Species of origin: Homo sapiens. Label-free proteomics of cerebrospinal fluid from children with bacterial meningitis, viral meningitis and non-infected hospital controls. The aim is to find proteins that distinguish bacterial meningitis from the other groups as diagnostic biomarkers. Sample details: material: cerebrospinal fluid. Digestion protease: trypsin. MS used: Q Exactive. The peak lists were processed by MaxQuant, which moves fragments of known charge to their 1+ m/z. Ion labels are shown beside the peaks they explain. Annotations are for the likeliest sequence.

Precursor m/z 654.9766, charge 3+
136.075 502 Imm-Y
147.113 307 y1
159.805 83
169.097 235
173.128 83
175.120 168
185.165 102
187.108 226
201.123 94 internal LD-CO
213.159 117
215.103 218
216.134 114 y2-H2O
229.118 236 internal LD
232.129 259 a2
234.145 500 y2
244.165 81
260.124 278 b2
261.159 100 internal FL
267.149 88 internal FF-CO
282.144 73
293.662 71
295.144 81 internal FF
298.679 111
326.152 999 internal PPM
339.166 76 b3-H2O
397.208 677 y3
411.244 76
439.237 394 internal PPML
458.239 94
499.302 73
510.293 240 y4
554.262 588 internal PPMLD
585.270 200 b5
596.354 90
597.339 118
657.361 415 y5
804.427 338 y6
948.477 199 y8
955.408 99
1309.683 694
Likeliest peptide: [Carbamidomethyl]-TTPPMLDSDGSFFLYSK, probability 0.70
Measured neutral mass: 1961.908 Da